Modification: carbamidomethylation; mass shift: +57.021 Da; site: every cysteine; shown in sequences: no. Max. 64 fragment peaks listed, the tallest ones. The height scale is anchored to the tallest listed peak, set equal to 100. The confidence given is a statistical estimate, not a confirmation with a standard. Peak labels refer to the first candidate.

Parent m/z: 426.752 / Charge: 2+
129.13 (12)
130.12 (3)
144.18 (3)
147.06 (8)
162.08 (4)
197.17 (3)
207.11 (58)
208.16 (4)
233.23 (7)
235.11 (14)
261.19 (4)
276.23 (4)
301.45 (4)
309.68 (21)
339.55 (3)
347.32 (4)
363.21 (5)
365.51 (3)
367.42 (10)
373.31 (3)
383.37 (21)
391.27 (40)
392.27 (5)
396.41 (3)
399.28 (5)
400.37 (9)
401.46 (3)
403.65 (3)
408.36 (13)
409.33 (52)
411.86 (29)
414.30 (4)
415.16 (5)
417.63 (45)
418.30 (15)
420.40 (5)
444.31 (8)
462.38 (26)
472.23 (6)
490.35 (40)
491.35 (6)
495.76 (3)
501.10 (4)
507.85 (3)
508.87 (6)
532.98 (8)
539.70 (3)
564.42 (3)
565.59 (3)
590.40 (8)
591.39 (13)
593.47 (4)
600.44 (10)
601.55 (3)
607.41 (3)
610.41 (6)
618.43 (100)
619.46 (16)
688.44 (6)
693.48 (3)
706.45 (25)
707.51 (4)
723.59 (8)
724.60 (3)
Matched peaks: 618.43 [y5]; 207.11 [a2]; 417.63 [parent-H2O^2]; 490.35 [y4]; 391.27 [y3]; 462.38 [b4]; 706.45 [b6]; 309.68 [y5^2]; 383.37 [y6^2]; 619.46 [y5 iso1]; 235.11 [b2]; 129.13 [y1-H2O]; 600.44 [y5-H2O]; 444.31 [b4-H2O]; 147.06 [y1]; 491.35 [y4 iso1]; 688.44 [b6-H2O]; 363.21 [b3]; 392.27 [y3 iso1]; 707.51 [b6 iso1]; 276.23 [y2-H2O]; 601.55 [y5-H2O iso1]
Plausible peptides:
1. SFKVPFK, high, 99%
Chemical formula: C43H65N9O9; Backbone bonds with an ion: 5 of 6; Species: Staphylococcus aureus; Order not fixed by the main ion series: P5-F6

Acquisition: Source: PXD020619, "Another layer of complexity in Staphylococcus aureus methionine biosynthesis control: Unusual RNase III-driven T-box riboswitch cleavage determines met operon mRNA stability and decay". Organism(s): Staphylococcus aureus subsp. aureus str. Newman. Conditions of this sample: strain: Newman; material: cells; medium: chemically defined medium without methionine; treatment: methionine addition after methionine deprivation; dose: 10 mM methionine; time: 240 min after methionine addition; method: Orbitrap Elite, label-free. Cleavage enzyme: trypsin. Frag. method: CID. MS2 resolution: low (0.5 m/z tolerance).